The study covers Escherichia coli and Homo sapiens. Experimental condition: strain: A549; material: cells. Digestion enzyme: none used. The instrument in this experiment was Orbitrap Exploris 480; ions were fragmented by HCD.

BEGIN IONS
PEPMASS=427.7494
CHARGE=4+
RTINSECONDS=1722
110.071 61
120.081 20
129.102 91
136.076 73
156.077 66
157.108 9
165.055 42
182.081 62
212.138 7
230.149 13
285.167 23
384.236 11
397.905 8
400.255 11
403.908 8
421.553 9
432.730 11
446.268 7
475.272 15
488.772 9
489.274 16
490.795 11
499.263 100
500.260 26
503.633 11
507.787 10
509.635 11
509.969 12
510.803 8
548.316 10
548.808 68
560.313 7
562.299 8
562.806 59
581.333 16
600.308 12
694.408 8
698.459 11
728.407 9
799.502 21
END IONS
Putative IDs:
1. RQVDTKTGKLKIGTY, firm
Modified residues: none; Chemical formula: C75H130N22O23; Error: +0.3 ppm; Intensity explained: 40%; Bonds covered: 8 of 14; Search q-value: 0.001; Precursor neutral mass: 1706.968 Da
Identified fragments: 182.081: y1, 581.333: y5, 694.408: y6, 490.795: y9^2, 403.908: y11^3, 475.272: y13^3, 285.167: b2, 384.236: b3, 499.263: b4, 600.308: b5, 728.407: b6, 507.787: b9^2, 509.635: b14^3, 400.255: internal-TGKL, 136.076: Imm-Y, 509.969: b14^3 M+1